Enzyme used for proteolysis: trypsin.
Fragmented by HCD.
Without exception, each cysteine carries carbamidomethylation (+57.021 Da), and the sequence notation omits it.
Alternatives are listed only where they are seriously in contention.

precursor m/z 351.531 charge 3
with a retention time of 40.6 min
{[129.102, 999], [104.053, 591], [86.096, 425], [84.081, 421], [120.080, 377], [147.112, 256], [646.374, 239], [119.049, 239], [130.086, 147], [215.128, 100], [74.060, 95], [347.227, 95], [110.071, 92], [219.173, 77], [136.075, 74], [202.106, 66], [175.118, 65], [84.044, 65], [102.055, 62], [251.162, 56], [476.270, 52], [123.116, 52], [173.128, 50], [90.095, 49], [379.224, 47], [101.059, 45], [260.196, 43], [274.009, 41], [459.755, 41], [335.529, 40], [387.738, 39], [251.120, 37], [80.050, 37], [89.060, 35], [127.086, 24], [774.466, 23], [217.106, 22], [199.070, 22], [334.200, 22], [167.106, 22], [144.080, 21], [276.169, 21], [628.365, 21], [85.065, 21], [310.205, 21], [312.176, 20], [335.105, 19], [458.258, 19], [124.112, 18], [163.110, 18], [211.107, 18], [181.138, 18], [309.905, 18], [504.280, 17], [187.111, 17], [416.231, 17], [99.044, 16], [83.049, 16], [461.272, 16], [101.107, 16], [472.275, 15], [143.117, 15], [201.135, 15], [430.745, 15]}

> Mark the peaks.
129.102 y1-H2O; 104.053 imm. M; 86.096 imm. L/I; 84.081 imm. K-NH3; 120.080 imm. F; 147.112 y1; 646.374 y6; 130.086 y1-NH3; 74.060 y1(2+); 347.227 y3; 84.044 imm. E-H2O; 102.055 imm. E; 476.270 y4; 260.196 y2; 387.738 y7(2+); 251.120 a2; 774.466 y7; 276.169 internal FK; 628.365 y6-H2O; 458.258 y4-H2O; 461.272 y8(2+); 101.107 imm. K

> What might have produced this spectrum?
MFKGLESLK [99%]

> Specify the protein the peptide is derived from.
Slit homolog 2 protein (SLIT2, O94813), residues 601 to 609.

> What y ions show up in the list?
y1, y2, y3, y4, y6, y7 and y8.